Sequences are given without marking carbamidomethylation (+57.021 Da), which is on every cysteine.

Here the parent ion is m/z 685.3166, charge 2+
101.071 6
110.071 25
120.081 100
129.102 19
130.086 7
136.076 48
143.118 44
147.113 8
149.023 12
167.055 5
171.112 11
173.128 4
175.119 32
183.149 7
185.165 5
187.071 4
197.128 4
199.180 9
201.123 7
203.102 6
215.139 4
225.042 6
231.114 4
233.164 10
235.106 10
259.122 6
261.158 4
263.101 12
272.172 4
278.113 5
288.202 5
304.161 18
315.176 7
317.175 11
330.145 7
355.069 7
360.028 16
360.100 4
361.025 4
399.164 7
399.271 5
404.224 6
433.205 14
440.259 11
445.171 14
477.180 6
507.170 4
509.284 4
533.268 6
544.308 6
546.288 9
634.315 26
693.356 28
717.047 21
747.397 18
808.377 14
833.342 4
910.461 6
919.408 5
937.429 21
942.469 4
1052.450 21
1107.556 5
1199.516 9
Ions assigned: 120.081 = immonium F | 143.118 = a2 | 175.119 = y1 | 693.356 = y5 | 1052.450 = y8 | 937.429 = b8 | 304.161 = y2 | 433.205 = b4 | 808.377 = y6 | 263.101 = FD internal | 171.112 = b2 | 233.164 = IF-CO internal | 235.106 = FD-CO internal | 1199.516 = y9 | 546.288 = y4 | 261.158 = IF internal | 360.100 = DED internal | 507.170 = FDED internal
First choice: GIFDEDFIEER [firm]
Mods: none
Molecular formula: C61H88N14O22
Calculated monoisotopic mass: 1368.6198 Da
Intensity explained: 47%
Cleavages seen: 9 of 10
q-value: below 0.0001
Organism: Schistosoma mansoni
Measured neutral mass: 1368.619 Da
Order taken from the database: G1-I2

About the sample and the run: Sampled organism(s): Schistosoma mansoni. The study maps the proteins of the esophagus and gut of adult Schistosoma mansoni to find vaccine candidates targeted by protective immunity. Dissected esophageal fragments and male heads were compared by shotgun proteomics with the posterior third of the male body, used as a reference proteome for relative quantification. The sample: material: male posterior third (back end); time: adult, 45 days after mouse infection; sex: male. Cleaved with trypsin.